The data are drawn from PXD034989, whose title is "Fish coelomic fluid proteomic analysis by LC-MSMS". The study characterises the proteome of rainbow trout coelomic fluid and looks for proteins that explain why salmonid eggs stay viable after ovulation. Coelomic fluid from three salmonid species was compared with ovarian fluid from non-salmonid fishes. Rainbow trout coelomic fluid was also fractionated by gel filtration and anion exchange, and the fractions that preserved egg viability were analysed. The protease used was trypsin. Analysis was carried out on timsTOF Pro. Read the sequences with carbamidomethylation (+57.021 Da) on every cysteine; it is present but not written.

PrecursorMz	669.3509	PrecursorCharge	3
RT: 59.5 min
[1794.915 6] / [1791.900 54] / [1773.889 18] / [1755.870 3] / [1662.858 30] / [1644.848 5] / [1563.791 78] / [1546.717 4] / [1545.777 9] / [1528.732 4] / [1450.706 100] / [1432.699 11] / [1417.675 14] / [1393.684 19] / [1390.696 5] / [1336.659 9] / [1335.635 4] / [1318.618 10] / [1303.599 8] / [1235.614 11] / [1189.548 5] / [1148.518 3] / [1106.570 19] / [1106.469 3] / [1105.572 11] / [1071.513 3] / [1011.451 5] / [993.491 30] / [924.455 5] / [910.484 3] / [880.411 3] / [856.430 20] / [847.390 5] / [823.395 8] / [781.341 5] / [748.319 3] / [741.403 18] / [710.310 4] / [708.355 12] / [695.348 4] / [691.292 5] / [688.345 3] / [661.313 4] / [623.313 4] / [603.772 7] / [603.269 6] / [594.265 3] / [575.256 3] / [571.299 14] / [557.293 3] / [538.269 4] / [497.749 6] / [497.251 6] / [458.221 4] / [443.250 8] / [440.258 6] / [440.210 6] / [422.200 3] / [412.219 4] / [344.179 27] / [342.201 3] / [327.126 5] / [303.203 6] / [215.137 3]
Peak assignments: 303.203: y3 | 440.258: y4 | 571.299: y5 | 741.403: y7 | 856.430: y8 | 993.491: y9 | 497.251: y9++ | 1106.570: y10 | 1235.614: y11 | 1393.684: y13 | 1450.706: y14 | 1563.791: y15 | 1662.858: y16 | 1791.900: y17 | 215.137: b2 | 344.179: b3 | 443.250: b4 | 1336.659: b13 | 688.345: y13-H2O++ | 1432.699: y14-H2O | 1545.777: y15-H2O | 1644.848: y16-H2O | 1773.889: y17-H2O | 342.201: int(IEV) | 497.749: y9++ isotope
Potential peptides:
#1 TIEVIGGTELHDAVMHGVK, very high, 99%
Modified residues: none; Chemical formula: C87H144N24O28S; Theoretical neutral mass: 2005.0303 Da; Error: +0.3 ppm; Intensity explained: 72%; Bonds covered: 14 of 18; Neutral mass: 2005.031 Da